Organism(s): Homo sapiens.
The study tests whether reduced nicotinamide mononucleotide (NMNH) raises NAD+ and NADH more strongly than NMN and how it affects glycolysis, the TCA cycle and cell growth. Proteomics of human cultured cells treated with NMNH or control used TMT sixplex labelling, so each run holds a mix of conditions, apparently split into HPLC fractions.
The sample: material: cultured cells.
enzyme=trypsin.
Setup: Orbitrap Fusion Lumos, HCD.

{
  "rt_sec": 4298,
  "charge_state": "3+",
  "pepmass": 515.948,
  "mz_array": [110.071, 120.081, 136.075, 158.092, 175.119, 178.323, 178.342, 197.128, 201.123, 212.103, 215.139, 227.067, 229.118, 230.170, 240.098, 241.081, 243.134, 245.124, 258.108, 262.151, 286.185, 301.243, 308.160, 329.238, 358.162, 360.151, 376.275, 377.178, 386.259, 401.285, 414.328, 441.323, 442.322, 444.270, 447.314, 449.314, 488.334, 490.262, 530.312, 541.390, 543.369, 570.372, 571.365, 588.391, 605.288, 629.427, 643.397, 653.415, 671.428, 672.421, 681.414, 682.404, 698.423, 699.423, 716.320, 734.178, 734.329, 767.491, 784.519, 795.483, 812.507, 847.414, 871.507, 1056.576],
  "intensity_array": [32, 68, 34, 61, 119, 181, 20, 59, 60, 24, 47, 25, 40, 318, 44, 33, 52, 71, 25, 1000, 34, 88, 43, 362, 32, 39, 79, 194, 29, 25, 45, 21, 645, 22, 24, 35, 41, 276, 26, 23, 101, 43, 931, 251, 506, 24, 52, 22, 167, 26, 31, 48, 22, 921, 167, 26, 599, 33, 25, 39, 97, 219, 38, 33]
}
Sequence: (tmt)-VLEQLEDLDSR 99%
Chemical formula: C63[13C]4H113N16[15N]O24; Bond coverage: 10 of 10; Protein: DNA (cytosine-5)-methyltransferase 1 (DNMT1, P26358); Species: Homo sapiens; Neutral mass: 1544.822 Da
What each peak is: 158.092: y1-17, 175.119: y1, 201.123: internal DL-28, 215.139: internal LE-28, 229.118: internal DL, 230.170: whole tag, 240.098: internal EQ-18, 243.134: internal LE, 245.124: y2-17, 258.108: internal EQ, 262.151: y2, 301.243: a1, 329.238: b1, 358.162: internal LED, 360.151: y3-17, 377.178: y3, 414.328: a2, 442.322: b2, 490.262: y4, 543.369: a3, 571.365: b3, 605.288: y5, 671.428: a4, 681.414: b4-18, 699.423: b4, 716.320: y6-18, 734.329: y6, 795.483: b5-17, 812.507: b5, 847.414: y7, 1056.576: b7